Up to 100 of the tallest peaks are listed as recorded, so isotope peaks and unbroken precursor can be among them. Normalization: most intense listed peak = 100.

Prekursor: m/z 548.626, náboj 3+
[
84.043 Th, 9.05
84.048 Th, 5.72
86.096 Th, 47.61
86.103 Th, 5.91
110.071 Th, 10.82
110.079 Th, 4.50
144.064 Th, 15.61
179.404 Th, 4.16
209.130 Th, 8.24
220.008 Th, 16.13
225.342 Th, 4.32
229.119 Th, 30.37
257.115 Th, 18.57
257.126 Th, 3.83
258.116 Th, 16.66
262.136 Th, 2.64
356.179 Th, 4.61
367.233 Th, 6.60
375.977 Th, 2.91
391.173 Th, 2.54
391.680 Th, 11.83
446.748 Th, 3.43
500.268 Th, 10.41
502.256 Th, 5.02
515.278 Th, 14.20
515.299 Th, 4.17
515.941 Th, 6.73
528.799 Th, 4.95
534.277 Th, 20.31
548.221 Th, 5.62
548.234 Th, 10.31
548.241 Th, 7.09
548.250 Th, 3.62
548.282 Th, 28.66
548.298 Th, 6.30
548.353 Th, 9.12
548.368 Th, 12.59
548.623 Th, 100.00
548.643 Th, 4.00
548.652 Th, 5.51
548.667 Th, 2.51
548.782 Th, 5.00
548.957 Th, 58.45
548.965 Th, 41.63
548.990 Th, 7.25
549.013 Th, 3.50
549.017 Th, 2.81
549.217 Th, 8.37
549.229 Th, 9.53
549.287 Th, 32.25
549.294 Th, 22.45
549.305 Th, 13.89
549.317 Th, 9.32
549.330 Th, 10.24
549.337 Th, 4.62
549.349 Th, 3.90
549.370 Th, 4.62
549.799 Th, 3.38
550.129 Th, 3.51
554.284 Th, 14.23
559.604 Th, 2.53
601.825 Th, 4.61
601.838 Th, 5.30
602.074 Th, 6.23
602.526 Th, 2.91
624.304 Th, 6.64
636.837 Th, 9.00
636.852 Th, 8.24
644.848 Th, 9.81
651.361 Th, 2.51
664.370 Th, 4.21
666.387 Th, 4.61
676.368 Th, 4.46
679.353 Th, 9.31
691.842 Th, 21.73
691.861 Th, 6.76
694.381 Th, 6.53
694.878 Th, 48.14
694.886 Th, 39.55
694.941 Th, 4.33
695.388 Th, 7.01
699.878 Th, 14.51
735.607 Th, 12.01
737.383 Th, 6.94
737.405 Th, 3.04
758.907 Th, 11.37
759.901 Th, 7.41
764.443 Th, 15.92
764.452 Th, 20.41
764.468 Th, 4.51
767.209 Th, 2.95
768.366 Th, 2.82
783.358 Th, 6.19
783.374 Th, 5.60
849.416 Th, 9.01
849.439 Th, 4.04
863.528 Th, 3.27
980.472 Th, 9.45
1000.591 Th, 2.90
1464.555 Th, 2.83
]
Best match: [Delta:H(2)C(2)]-TEVSSNHVLIYLDK
Reliability: 85%
PTMs: an acetaldehyde adduct on the N-terminus
Calculated mass: 1642.8566 Da
Explained intensity: 26%
Protein match: Alpha-2-macroglobulin (A2M, P01023)
Protein positions: 1408-1421
Order taken from the database: S4-N6, I10-L12, D13-K14
Annotation: 84.043: immonium E-H2O, 86.096: immonium L/I, 110.071: immonium H, 229.119: a(2), 257.115: b(2), 262.136: y(2), 356.179: b(3), 391.173: b(7) 2+, 548.623: parent 3+, 644.848: y(11) 2+, 651.361: y(5), 691.861: b(12) 2+, 694.381: y(12) 2+, 758.907: y(13) 2+, 764.452: y(6), 863.528: y(7), 1000.591: y(8)

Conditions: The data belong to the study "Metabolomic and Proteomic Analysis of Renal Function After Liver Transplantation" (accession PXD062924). The sample was taken from Homo sapiens. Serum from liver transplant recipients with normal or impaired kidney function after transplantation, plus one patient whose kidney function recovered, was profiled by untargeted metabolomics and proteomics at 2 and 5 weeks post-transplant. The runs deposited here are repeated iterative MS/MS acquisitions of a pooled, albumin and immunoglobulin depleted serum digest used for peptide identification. Serum digested with EasyPep kit; pooled serum depleted of HSA/immunoglobulin; reversed-phase AdvanceBio peptide mapping column, 0.1% formic acid/acetonitrile 51 min gradient; Agilent Q-TOF 6546, positive ESI, iterative MS/MS on pooled sample. Sample details: run type: pooled QC; method: iterative MS/MS, 4 µl injection, HSA/immunoglobulin depleted. The enzyme used for digestion was trypsin. The method of fragmentation was CID.